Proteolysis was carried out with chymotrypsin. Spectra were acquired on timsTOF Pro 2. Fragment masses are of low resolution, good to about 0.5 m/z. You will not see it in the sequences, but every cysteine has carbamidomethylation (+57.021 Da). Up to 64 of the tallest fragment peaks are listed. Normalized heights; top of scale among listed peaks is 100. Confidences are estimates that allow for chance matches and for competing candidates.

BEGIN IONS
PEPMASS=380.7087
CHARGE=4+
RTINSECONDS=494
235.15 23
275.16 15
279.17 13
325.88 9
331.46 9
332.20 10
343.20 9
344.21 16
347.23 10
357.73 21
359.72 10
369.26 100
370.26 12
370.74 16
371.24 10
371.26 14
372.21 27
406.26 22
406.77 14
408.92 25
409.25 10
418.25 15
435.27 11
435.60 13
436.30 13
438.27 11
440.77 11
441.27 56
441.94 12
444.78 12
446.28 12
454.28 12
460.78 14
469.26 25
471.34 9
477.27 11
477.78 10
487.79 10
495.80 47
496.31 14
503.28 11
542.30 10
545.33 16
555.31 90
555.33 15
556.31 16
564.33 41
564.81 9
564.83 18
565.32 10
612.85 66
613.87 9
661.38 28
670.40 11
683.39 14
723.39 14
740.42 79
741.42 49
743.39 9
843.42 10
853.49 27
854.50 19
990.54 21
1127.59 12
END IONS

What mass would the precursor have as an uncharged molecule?
The neutral mass is 1518.806 Da, from (m/z − 1.00728) × 4.

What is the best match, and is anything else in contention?
1) TPPPHHIGKGEPRP (prob. 99%)

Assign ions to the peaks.
369.26 y3, 370.26 y3+i, 370.74 y7²⁺, 441.27 y12³⁺, 495.80 y9²⁺, 555.31 y5, 564.33 y10²⁺, 612.85 y11²⁺, 661.38 y12²⁺, 683.39 y6, 723.39 y7-NH3, 740.42 y7, 741.42 y7+i, 853.49 y8, 854.50 y8+i, 990.54 y9, 1127.59 y10

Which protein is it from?
NADH dehydrogenase [ubiquinone] iron-sulfur protein 5 (NDUFS5, O43920), residues 93 to 106.

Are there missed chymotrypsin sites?
Missed sites: 0.

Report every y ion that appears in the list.
y3, y5, y6, y7, y8, y9, y10, y11 and y12.

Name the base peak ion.
The annotation at m/z 369.26 is y3, which stands for the last 3 residues (PRP), charge 1+.